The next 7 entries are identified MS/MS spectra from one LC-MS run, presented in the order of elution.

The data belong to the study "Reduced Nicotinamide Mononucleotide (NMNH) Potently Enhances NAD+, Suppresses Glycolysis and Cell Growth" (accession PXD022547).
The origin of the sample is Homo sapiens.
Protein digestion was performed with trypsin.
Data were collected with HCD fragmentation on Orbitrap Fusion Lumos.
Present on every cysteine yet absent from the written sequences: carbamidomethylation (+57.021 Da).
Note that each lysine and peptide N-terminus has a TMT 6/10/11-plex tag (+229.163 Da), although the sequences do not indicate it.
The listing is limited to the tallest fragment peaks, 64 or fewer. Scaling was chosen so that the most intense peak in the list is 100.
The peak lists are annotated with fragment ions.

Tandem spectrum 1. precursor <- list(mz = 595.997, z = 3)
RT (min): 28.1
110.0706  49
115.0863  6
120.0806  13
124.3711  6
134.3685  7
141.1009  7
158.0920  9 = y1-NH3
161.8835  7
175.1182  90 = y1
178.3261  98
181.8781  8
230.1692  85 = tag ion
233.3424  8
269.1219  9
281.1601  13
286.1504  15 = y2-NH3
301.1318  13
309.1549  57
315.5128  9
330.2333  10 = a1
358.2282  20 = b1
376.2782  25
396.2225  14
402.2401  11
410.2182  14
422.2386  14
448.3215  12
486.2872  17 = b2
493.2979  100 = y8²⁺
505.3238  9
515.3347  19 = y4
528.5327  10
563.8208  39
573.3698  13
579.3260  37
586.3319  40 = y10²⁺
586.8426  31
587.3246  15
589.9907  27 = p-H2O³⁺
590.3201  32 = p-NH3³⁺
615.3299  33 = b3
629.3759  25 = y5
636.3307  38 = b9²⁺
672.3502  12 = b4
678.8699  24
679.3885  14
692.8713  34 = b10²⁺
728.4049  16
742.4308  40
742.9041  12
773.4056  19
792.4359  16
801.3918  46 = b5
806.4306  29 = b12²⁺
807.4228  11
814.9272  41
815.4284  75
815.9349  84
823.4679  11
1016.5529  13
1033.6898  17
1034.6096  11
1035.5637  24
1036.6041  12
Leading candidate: QQEGESRLNLVQR
Confidence in the match: 0.99
Bond coverage: 9 of 12; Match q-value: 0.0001

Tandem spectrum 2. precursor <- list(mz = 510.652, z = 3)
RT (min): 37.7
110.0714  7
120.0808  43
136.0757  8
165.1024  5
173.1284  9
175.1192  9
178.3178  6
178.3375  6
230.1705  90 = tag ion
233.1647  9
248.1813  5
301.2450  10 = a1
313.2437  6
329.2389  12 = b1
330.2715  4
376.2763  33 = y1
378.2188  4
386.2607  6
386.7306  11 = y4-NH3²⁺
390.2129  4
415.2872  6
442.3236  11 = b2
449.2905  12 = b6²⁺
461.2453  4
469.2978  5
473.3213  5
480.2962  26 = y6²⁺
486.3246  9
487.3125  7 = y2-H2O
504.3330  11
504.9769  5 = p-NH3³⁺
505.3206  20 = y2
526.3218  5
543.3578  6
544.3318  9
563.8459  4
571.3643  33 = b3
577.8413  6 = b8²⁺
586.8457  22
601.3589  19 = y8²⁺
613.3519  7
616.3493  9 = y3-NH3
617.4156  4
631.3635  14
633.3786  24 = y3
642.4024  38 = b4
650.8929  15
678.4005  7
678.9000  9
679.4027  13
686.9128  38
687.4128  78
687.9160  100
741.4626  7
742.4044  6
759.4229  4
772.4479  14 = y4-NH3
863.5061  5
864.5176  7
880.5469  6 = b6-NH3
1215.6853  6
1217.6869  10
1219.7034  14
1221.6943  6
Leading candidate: VLEAVRQEK
Confidence in the match: 0.99
Bond coverage: 7 of 8; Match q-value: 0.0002; Species: Homo sapiens

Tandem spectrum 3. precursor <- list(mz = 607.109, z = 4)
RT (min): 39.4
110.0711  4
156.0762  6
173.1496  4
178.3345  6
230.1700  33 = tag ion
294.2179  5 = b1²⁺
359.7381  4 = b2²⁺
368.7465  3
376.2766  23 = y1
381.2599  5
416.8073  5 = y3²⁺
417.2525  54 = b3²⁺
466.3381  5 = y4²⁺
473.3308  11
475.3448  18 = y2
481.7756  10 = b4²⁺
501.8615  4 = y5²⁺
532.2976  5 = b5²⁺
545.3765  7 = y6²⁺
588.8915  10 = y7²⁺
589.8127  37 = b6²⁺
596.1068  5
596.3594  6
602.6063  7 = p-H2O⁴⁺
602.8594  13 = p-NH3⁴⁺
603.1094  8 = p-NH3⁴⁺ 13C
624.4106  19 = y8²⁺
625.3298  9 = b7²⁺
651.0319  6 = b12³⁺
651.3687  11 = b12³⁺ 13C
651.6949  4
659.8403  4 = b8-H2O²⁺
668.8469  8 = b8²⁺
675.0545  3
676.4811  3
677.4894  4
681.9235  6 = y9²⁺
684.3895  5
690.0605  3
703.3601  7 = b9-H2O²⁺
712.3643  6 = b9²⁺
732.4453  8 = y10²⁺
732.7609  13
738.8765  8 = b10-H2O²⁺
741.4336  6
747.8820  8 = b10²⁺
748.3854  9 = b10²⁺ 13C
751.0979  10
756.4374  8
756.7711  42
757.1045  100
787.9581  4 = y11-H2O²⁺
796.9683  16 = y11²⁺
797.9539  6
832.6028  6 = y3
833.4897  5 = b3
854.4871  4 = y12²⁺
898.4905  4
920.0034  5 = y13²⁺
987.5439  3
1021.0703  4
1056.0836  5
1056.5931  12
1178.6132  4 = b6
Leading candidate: KMDETDASSAVKVK
Confidence in the match: 0.99
Bond coverage: 13 of 13; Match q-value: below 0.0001; Species: Homo sapiens

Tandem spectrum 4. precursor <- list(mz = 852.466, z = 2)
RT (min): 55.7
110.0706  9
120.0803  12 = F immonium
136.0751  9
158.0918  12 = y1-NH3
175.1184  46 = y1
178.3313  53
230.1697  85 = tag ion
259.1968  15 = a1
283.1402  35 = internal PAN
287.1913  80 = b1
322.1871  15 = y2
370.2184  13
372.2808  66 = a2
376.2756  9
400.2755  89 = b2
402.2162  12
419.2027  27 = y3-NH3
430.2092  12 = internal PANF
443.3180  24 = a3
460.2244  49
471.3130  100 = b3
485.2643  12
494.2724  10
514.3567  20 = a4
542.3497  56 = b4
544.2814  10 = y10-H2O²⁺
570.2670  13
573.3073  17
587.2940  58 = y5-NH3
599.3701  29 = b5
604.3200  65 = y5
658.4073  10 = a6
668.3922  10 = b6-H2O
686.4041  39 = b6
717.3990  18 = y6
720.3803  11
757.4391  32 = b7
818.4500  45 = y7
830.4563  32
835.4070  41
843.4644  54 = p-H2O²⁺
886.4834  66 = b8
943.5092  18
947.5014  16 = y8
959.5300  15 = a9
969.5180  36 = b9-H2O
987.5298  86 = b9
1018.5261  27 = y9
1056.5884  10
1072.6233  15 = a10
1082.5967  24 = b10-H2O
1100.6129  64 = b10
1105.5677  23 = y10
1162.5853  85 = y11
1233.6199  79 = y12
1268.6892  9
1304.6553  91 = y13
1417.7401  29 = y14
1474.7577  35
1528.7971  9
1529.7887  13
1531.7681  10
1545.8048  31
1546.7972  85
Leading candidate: GLAAGSAETLPANFR
Confidence in the match: 0.99
Bond coverage: 12 of 14; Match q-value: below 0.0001; Species: Homo sapiens

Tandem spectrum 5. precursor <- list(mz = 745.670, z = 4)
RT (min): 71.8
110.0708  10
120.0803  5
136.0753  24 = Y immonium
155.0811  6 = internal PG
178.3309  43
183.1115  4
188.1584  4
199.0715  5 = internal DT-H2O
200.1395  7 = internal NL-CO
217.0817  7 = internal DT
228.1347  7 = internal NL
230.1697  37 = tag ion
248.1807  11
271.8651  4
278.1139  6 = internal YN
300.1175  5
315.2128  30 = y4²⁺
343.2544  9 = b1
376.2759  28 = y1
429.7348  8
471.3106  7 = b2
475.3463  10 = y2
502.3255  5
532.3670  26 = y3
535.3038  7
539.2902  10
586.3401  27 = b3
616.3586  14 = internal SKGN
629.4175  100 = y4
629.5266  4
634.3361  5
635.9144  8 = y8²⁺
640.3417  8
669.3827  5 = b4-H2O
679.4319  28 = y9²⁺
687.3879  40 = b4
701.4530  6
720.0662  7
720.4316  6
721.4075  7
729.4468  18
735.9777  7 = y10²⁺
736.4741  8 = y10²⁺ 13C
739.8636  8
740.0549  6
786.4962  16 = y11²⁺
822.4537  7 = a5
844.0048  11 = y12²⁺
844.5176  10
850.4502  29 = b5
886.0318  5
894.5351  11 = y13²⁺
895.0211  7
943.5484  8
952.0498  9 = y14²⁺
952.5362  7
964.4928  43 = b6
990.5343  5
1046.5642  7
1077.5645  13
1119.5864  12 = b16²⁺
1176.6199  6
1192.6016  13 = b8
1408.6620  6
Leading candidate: LQDTYNLDTDTISKGNLPGVK
Confidence in the match: 0.99
Bond coverage: 18 of 20; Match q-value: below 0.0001; Species: Homo sapiens

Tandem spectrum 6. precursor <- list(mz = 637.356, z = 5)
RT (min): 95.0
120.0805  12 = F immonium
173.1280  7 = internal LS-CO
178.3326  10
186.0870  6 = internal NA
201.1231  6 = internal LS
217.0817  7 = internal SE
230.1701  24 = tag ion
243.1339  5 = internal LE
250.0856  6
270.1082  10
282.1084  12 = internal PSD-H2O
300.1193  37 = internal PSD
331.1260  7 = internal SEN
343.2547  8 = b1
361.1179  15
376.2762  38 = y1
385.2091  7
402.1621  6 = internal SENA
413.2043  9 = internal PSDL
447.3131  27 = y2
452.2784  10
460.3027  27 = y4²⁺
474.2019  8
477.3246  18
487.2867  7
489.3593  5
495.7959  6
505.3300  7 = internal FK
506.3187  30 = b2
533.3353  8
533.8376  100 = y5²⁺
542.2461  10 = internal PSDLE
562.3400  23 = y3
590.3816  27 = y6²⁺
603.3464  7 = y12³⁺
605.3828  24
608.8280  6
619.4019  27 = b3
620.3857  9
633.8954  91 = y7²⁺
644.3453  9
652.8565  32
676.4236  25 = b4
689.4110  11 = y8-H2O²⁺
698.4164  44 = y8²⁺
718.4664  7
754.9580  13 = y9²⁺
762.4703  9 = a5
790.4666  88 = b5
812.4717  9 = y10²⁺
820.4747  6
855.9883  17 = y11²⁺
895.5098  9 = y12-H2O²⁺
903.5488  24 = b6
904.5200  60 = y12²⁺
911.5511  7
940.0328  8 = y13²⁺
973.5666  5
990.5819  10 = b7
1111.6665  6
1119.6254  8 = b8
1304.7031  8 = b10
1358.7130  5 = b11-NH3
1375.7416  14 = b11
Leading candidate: LYIGNLSENAAPSDLESIFKDAK
Confidence in the match: 0.99
Bond coverage: 21 of 22; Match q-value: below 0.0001; Species: Homo sapiens

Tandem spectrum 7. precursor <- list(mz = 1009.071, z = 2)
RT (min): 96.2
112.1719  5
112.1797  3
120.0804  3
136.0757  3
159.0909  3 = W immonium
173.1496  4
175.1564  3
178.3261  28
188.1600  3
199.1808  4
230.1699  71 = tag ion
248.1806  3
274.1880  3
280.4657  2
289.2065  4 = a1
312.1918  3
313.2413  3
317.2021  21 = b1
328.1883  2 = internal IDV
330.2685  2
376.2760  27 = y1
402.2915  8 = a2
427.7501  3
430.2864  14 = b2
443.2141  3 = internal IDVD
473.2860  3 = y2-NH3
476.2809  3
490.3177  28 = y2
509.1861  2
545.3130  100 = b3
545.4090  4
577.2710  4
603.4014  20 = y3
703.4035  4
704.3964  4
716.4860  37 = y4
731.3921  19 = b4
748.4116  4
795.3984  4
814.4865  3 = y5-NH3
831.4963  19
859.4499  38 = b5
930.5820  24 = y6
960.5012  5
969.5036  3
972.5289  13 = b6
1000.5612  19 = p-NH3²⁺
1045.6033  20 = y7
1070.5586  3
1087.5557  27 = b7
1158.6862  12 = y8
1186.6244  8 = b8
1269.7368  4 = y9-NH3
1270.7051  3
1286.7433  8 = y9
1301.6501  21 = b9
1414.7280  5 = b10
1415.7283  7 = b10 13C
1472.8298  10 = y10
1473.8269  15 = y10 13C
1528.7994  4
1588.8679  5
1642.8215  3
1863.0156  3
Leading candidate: SLDWQIDVDLLNK
Confidence in the match: 0.99
Bond coverage: 12 of 12; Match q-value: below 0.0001; Species: Homo sapiens